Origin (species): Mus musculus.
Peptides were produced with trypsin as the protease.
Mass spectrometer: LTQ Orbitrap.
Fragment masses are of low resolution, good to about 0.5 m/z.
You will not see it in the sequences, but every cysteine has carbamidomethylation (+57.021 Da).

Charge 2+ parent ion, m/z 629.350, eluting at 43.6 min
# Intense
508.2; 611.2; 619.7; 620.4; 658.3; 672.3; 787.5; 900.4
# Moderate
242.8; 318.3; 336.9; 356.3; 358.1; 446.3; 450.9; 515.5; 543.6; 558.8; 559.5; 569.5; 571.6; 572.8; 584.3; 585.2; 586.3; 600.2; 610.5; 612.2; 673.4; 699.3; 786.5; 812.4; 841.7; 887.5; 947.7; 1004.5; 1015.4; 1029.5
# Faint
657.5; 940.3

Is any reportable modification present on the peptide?
Yes, a heavy SILAC label on R10.

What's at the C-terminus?
R, arginine.

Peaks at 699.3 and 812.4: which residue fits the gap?
Between the peaks lies a gap of 113.1, matching leucine or isoleucine (L/I), for which the residue mass is 113.1.

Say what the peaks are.
y2 +HR[+6.0201] at 318.3; y3 +Q at 446.3; y4 +I at 559.5; y5 +V at 658.3; y6 +E at 787.5; y7 +L at 900.4; y7 2+ at 450.9; y8 +D at 1015.4; y8 2+ at 508.2; y9 2+ +E at 572.8; b3 +LED at 358.1; b5 +LE at 600.2; b6 +V at 699.3; b7 +I at 812.4; b8 +Q at 940.3; parent-H2O 2+ at 620.4

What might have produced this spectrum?
LEDLEVIQHR[+6.0201]
Estimated confidence: very strong

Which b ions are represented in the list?
b3, b5, b6, b7 and b8.

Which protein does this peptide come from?
Spectrin beta chain, non-erythrocytic 1 (Sptbn1, Q62261), residues 881 to 890.

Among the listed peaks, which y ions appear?
y2, y3, y4, y5, y6, y7, y8 and y9.

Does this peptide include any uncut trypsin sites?
No missed sites.